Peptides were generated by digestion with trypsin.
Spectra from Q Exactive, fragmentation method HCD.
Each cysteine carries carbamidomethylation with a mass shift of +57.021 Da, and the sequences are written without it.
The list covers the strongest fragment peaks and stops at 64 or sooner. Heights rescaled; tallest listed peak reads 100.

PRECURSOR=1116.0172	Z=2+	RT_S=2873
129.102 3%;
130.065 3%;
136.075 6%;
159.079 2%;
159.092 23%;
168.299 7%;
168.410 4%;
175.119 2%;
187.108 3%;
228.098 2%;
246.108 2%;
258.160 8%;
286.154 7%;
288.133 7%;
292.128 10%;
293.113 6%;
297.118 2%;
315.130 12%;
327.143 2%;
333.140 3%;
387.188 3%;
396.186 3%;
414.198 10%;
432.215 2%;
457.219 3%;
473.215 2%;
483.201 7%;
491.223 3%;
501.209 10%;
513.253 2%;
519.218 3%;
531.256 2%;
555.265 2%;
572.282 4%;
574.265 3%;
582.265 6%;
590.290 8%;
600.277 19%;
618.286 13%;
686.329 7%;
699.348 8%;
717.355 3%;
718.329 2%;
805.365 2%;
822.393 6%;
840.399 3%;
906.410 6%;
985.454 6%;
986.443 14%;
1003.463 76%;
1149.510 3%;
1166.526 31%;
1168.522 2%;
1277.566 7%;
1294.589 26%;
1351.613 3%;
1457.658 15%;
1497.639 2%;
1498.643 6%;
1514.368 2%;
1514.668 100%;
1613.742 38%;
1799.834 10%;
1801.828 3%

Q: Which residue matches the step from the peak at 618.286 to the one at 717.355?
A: gap=99.069; residue=valine (V); residue mass=99.068

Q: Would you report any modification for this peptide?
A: Negative.

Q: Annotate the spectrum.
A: 686.329 y5, 906.410 y7 +GY, 1003.463 y8 +P, 1166.526 y9 +Y, 1294.589 y10 +Q, 1457.658 y11 +Y, 1514.668 y12 +G, 1613.742 y13 +V, 1799.834 y14 +W, 187.108 b2 +VS, 432.215 b5 +SGT, 618.286 b6 +W, 717.355 b7 +V, 292.128 y2-18, 293.113 y2-17, 986.443 y8-17, 1149.510 y9-17, 1277.566 y10-17, 1497.639 y12-17, 414.198 b5-18, 600.277 b6-18, 699.348 b7-18, 590.290 a6, 228.098 internal SGT-18, 246.108 internal SGT, 258.160 internal WV-28, 286.154 internal WV, 288.133 internal TW, 333.140 internal SSGT, 136.075 Y immonium, 159.092 W immonium

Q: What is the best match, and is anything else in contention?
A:
#1 VSSGTWVGYQYPGYRGYQY (confident, 99%)